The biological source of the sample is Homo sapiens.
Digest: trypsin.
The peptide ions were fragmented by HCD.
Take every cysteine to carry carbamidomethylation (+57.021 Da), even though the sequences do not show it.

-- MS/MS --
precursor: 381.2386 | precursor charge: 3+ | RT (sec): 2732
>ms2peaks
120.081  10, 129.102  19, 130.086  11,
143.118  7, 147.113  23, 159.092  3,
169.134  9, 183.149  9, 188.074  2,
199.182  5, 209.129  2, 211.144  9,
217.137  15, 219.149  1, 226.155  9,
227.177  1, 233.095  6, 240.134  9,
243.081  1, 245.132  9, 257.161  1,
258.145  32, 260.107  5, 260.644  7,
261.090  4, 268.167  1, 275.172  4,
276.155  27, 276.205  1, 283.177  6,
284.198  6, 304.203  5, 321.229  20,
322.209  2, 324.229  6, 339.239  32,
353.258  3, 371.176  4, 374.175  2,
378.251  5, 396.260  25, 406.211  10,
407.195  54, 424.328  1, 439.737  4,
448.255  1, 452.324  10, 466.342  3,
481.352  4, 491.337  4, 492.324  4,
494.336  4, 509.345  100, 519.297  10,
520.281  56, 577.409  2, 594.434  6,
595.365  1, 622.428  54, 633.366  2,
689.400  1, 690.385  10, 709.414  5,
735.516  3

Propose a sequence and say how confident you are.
{"KPIIGILMQ[+0.9840]K": "confident, 99%"}

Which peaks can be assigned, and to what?
  129.10 y1-H2O
  130.09 y1-NH3
  147.11 y1
  183.15 int PI-CO
  199.18 int II-CO
  209.13 b2-NH3
  211.14 int PI
  217.14 int LM-CO
  226.16 b2
  227.18 int II
  233.10 int MQ[+0.9840]-CO
  245.13 int LM
  258.15 y2-H2O
  260.64 y4²⁺
  261.09 int MQ[+0.9840]
  276.16 y2
  284.20 int IIG
  321.23 b3-H2O
  322.21 b3-NH3
  324.23 int PII
  339.24 b3
  374.18 int LMQ[+0.9840]
  407.20 y3
  424.33 a4
  452.32 b4
  481.35 a5
  491.34 b5-H2O
  494.34 int PIIGI
  509.35 b5
  520.28 y4
  594.43 a6
  622.43 b6
  633.37 y5
  690.39 y6
  735.52 b7

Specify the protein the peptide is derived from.
Gamma-glutamyl hydrolase (GGH, Q92820), residues 33 to 42.

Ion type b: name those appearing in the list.
b2, b3, b4, b5, b6 and b7.